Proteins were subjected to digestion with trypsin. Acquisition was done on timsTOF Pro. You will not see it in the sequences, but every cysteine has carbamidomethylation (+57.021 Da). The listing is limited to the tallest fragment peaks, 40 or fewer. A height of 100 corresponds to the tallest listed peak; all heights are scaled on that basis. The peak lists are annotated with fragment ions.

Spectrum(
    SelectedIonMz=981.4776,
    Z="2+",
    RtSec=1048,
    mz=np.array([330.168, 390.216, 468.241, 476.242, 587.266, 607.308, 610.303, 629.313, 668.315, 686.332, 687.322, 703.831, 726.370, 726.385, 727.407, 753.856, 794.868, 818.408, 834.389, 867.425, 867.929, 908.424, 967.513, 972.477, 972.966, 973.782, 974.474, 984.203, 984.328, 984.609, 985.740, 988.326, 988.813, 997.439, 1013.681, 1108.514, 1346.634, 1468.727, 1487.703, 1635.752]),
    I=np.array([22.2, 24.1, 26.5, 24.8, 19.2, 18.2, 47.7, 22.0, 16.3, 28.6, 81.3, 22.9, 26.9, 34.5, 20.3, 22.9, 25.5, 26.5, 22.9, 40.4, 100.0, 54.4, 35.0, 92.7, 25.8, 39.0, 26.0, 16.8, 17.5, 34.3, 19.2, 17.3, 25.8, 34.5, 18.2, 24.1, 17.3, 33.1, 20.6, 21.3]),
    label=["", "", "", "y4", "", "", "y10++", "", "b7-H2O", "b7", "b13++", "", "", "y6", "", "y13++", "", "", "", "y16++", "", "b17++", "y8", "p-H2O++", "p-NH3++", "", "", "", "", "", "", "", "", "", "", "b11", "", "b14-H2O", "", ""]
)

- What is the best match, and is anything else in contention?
  LDVGATEGHDLQHISNQK
Confidence in the match: 99%

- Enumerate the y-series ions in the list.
  y4, y6, y8, y10, y13 and y16.

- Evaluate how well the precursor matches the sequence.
  Calc. m/z 981.4874, error -10.0 ppm.